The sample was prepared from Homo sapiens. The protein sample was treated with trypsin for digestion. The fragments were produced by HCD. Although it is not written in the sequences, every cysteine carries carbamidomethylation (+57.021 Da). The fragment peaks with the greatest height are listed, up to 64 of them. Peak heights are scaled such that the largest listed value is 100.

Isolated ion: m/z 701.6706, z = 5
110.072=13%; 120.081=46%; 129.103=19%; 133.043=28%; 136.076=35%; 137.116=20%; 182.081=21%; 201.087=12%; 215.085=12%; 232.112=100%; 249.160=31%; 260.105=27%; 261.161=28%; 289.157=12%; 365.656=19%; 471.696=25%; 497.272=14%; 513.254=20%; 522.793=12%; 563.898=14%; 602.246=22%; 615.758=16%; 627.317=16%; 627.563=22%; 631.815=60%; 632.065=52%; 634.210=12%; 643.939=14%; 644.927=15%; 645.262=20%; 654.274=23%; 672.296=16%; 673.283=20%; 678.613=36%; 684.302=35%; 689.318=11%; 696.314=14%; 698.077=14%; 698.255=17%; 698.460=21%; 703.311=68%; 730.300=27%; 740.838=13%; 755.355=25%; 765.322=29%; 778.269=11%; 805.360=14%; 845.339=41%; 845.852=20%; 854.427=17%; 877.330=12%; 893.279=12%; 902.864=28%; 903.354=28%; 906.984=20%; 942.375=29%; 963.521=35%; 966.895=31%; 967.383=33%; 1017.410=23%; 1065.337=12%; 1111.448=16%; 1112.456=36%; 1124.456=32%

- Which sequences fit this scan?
  CVDGRCECDDGFTGADCGELKCPN[Deamidated]GCSGHGR
Certainty: 99%

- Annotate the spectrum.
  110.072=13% [H immonium]; 120.081=46% [F immonium]; 129.103=19% [unknown]; 133.043=28% [a1]; 136.076=35% [unknown]; 137.116=20% [unknown]; 182.081=21% [unknown]; 201.087=12% [unknown]; 215.085=12% [unknown]; 232.112=100% [a2]; 249.160=31% [unknown]; 260.105=27% [b2]; 261.161=28% [unknown]; 289.157=12% [unknown]; 365.656=19% [y7^2]; 471.696=25% [y9^2]; 497.272=14% [unknown]; 513.254=20% [y5]; 522.793=12% [unknown]; 563.898=14% [y15^3]; 602.246=22% [y16^3]; 615.758=16% [y11^2]; 627.317=16% [unknown]; 627.563=22% [unknown]; 631.815=60% [unknown]; 632.065=52% [unknown]; 634.210=12% [b10^2]; 643.939=14% [unknown]; 644.927=15% [y18^3]; 645.262=20% [y18^3 isotope]; 654.274=23% [unknown]; 672.296=16% [y12^2]; 673.283=20% [y6]; 678.613=36% [y19^3]; 684.302=35% [unknown]; 689.318=11% [unknown]; 696.314=14% [unknown]; 698.077=14% [precursor-H2O^5]; 698.255=17% [precursor-NH3^5]; 698.460=21% [precursor-NH3^5 isotope]; 703.311=68% [unknown]; 730.300=27% [y7]; 740.838=13% [unknown]; 755.355=25% [unknown]; 765.322=29% [y14^2]; 778.269=11% [b13-NH3^2]; 805.360=14% [unknown]; 845.339=41% [y8]; 845.852=20% [unknown]; 854.427=17% [unknown]; 877.330=12% [b7]; 893.279=12% [unknown]; 902.864=28% [y16^2]; 903.354=28% [unknown]; 906.984=20% [unknown]; 942.375=29% [y9]; 963.521=35% [unknown]; 966.895=31% [y18^2]; 967.383=33% [unknown]; 1017.410=23% [y19^2]; 1065.337=12% [unknown]; 1111.448=16% [unknown]; 1112.456=36% [unknown]; 1124.456=32% [unknown]

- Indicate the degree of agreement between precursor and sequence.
  Calculated m/z 701.6695 implies an error of +1.6 ppm.

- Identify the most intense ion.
  That peak, m/z 232.112, is a2: the first 2 residues (CV), charge 1+, minus CO.